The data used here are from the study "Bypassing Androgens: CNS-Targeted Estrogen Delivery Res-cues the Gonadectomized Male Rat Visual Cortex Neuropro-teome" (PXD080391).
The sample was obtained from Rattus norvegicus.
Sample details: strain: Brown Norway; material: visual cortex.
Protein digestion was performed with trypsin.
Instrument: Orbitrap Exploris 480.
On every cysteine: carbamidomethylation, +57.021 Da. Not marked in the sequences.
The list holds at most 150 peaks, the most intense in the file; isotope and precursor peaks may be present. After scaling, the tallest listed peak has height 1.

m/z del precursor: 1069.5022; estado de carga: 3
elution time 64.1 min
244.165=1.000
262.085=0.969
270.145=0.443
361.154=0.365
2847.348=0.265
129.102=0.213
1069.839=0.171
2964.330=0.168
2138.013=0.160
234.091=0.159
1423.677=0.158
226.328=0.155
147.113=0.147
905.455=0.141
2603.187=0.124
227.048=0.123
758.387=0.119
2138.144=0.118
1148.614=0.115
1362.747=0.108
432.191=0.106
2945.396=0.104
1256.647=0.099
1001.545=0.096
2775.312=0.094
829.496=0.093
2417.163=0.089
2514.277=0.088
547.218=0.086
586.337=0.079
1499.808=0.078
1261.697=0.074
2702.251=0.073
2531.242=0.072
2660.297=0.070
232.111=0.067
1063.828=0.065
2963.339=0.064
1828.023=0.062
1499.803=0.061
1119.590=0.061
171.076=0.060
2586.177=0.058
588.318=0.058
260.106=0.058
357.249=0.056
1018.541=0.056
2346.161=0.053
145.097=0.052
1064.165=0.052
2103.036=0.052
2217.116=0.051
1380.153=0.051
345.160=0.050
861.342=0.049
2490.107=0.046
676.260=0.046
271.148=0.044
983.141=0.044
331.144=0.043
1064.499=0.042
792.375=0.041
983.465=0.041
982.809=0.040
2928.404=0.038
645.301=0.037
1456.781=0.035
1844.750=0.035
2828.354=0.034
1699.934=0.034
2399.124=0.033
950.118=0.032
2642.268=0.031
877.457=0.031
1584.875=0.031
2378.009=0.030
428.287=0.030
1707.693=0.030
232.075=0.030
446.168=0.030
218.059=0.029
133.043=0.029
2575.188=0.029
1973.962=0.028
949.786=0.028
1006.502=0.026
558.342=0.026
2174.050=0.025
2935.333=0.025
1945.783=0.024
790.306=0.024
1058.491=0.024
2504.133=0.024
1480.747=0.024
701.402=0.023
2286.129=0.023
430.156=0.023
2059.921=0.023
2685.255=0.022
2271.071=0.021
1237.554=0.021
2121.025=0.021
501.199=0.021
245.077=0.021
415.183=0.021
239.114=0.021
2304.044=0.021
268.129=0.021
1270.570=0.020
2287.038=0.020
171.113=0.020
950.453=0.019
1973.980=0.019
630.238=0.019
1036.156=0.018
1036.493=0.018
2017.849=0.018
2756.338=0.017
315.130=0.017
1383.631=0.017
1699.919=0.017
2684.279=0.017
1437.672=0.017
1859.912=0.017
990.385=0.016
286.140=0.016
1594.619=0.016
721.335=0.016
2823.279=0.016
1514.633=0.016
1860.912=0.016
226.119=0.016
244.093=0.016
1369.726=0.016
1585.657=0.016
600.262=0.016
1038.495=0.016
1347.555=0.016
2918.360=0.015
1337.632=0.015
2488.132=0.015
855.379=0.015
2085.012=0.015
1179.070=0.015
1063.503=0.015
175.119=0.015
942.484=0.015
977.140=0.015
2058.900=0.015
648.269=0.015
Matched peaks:
| m/z | ion |
|---|---|
| 147.113 | y1 +K |
| 244.165 | y2 +P |
| 357.249 | y3 +I |
| 428.287 | y4 +A |
| 588.318 | y5 +C |
| 701.402 | y6 +L |
| 829.496 | y7 +K |
| 1001.545 | y9 +GD |
| 1148.614 | y10 +F |
| 1261.697 | y11 +L |
| 1362.747 | y12 +T |
| 1499.803 | y13 +H |
| 1699.934 | y15 +SI |
| 1828.023 | y16 +K |
| 2217.116 | y19 +NCD |
| 2346.161 | y20 +E |
| 2531.242 | y22 +NA |
| 2660.297 | y23 +E |
| 2775.312 | y24 +D |
| 1423.677 | y25++ +A |
| 2945.396 | y26 +V |
| 262.085 | b2 +TC |
| 361.154 | b3 +V |
| 432.191 | b4 +A |
| 547.218 | b5 +D |
| 676.260 | b6 +E |
| 790.306 | b7 +N |
| 861.342 | b8 +A |
| 990.385 | b9 +E |
| 1594.619 | b14 |
| 1707.693 | b15 +I |
| 1844.750 | b16 +H |
| 2058.900 | b18 +TL |
| 2378.009 | b21 +FGD |
| 2963.339 | b26 |
| 129.102 | y1-H2O |
| 2642.268 | y23-H2O |
| 2828.354 | y25-H2O |
| 2928.404 | y26-NH3 |
| 234.091 | a2 |
| 648.269 | a6 |
| 2935.333 | a26 |
| 1063.503 | p-H2O+++ |
| 1063.828 | p-NH3+++ |
| 171.113 | internal VA |
| 232.075 | internal CA |
| 232.111 | internal CV-CO |
| 239.114 | internal HT |
| 244.093 | internal EN |
| 245.077 | internal DE |
| 260.106 | internal CV |
| 286.140 | internal VAD |
| 315.130 | internal ENA |
| 331.144 | internal CVA |
| 345.160 | internal LCA |
| 415.183 | internal VADE |
| 430.156 | internal ADEN |
| 446.168 | internal CVAD |
| 133.043 | immonium C(cam) |
| 1064.165 | p-NH3+++ iso1 |
| 1064.499 | p-NH3+++ iso2 |
| 2964.330 | b26 iso1 |
Assignment: TCVADENAENCDKSIHTLFGDKLCAIPK
Confidence: almost certain, 99%
Mods: only the fixed ones
Calculated monoisotopic mass: 3205.4842 Da
Matched intensity: 58%
Backbone bonds with an ion: 23 of 27
Neutral mass: 3205.485 Da
Order taken from the database: T1-C2, N10-D12, G20-D21